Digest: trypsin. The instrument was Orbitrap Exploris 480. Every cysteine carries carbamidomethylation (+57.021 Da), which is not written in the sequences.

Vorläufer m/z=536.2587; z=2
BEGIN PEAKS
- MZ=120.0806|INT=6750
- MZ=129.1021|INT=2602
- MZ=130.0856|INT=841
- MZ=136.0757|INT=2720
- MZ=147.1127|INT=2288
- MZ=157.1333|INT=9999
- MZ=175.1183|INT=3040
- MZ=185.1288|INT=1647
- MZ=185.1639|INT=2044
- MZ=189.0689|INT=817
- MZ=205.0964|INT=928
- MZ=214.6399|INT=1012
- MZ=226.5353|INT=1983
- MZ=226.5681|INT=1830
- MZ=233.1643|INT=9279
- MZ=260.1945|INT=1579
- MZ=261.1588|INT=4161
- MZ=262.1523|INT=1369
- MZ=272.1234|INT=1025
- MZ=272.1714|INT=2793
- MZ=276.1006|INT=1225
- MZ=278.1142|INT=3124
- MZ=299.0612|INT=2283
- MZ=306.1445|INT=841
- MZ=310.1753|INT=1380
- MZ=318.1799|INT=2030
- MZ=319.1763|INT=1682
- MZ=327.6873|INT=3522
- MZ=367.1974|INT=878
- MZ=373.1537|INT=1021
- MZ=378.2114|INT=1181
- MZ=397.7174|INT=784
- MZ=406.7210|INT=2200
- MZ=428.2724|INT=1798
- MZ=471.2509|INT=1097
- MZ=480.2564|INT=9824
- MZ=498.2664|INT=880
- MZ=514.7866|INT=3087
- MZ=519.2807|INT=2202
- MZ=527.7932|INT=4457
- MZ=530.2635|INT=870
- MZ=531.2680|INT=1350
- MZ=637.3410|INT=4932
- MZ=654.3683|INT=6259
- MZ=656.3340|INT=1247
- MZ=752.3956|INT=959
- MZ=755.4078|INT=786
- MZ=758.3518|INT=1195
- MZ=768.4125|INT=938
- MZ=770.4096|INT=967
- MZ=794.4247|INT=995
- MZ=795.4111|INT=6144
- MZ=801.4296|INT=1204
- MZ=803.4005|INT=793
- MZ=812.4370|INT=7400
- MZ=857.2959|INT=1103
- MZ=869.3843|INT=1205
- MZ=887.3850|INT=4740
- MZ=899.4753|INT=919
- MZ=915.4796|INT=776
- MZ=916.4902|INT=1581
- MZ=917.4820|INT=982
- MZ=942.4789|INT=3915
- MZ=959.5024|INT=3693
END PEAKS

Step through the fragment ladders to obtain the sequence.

Converting the precursor at m/z 536.2587 (2+) to neutral mass gives 1070.503 Da.

y ions read from the C-terminal end; the starting point is water plus a proton (19.018):
y1 147.1127: +128.0949 = K
y2 310.1753: +163.0626 = Y
y3 367.1974: +57.0221 = G
y4 530.2635: +163.0661 = Y
y6 758.3518: +228.0883 = a gap that could be M + P, or N + N
y7 887.3850: +129.0332 = E
Last y ion to MH+: 184.13 = a gap that could be A + L/I

Sequence with mass gaps: <gap 184.13>E<gap 228.0883>YGYK.

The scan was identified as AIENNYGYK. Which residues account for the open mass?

AI weighs 184.121, for the gap of 184.13.
NN weighs 228.086, for the gap of 228.0883.
Peptide mass: 1070.503 Da (calculated).

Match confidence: secure, 99%
Marked peaks:
- y1-H2O, 129.1021
- y1-NH3, 130.0856
- immonium Y, 136.0757
- y1, 147.1127
- a2, 157.1333
- b2, 185.1288
- y2, 310.1753
- y3, 367.1974
- y4, 530.2635
- y6, 758.3518
- y7-H2O, 869.3843
- y7, 887.3850